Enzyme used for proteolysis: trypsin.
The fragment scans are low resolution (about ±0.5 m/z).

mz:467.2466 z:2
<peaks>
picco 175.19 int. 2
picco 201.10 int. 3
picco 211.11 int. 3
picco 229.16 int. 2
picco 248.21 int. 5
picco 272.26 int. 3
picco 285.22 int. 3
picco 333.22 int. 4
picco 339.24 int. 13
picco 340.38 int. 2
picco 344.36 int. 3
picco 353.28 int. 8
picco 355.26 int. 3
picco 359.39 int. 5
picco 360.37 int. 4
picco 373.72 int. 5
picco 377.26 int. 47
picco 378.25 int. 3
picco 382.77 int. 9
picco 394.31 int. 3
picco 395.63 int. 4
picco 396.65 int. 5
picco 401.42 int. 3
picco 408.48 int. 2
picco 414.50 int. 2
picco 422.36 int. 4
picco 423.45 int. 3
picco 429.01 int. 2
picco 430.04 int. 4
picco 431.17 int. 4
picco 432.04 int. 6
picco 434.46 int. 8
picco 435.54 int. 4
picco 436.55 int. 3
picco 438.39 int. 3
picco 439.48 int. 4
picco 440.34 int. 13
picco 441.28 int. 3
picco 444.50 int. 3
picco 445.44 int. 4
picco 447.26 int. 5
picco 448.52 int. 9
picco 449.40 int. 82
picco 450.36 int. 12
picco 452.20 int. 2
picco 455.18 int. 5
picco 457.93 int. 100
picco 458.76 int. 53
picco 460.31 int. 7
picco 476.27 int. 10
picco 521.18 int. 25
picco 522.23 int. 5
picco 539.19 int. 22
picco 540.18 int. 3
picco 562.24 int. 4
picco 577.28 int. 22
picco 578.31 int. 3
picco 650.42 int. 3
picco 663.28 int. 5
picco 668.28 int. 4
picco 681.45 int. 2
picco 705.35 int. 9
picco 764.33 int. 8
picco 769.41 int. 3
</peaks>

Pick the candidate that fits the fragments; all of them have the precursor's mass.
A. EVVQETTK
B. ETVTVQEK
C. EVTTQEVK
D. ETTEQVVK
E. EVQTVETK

E, peptide EVQTVETK.

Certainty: 99%
Labelled peaks: 457.93 [precursor-H2O²⁺]; 377.26 [y3]; 539.19 [b5-H2O]; 577.28 [y5]; 339.24 [b3-H2O]; 440.34 [b4-H2O]; 476.27 [y4]; 705.35 [y6]; 353.28 [y6²⁺]; 248.21 [y2]; 668.28 [b6-H2O]; 578.31 [y5 13C]; 378.25 [y3 13C]; 201.10 [a2]; 211.11 [b2-H2O]; 769.41 [b7-H2O]; 229.16 [b2]